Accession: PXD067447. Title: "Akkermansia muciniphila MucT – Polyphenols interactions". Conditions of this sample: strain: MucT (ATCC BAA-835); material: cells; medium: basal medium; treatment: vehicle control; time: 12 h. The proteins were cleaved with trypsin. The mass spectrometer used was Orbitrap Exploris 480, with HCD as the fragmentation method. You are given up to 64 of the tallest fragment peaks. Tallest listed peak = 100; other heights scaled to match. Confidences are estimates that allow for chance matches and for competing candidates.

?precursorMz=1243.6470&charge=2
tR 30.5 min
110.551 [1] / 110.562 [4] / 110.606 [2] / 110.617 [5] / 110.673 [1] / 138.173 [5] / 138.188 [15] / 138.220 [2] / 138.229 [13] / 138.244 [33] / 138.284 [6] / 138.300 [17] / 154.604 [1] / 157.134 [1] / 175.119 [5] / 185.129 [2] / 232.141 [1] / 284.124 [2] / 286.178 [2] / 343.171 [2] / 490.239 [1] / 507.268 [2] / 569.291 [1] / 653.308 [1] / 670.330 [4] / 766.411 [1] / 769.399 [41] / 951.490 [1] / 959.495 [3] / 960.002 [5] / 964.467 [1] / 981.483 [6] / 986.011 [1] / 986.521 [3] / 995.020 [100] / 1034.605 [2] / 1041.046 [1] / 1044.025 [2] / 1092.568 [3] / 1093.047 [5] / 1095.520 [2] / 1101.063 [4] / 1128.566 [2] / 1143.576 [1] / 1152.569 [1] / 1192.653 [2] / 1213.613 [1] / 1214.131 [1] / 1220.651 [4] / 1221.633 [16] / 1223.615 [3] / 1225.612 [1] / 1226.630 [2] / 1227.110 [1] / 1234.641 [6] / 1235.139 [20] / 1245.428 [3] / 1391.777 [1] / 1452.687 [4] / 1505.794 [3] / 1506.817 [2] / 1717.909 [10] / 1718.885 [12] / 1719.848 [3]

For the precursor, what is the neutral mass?
Neutral mass: 2485.279 Da; formula: (m/z − 1.00728) × 2.

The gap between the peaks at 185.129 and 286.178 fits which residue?
Measured gap 101.049 versus residue mass 101.048: a match to threonine (T).

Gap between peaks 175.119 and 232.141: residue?
Peak-to-peak difference 57.022; matches glycine (G), residue mass 57.021.

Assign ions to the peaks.
a2+	157.134
y1+	175.119
b2+	185.129
y2+	232.141
internal-PDA	284.124
b3+	286.178
y3-NH3+	343.171
y4-NH3+	490.239
y4+	507.268
b6+	569.291
y5-NH3+	653.308
y5+	670.330
y6+	769.399
y17++	959.495
y17++ M+1	960.002
y8-NH3+	964.467
y8+	981.483
y18-H2O++	986.011
y18-NH3++	986.521
y18++	995.020
b10+	1034.605
y19-NH3++	1044.025
y9+	1095.520
y20++	1101.063
b12+	1192.653
parent-H2O++	1234.641
parent-NH3++	1235.139
b14+	1391.777
y13+	1452.687
b15+	1505.794
b17+	1717.909

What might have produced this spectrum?
ALTPDAPVLRGTAQNPDVYFQGR, probability 99%

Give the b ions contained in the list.
b2, b3, b6, b10, b12, b14, b15 and b17.

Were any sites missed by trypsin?
Yes, 1: after R10.

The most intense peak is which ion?
What appears at m/z 995.020 is y18++, namely the last 18 residues (APVLRGTAQNPDVYFQGR), charge 2+.

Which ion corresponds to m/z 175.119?
The peak at m/z 175.119 comes from y1+, that is, the last residue (R), charge 1+.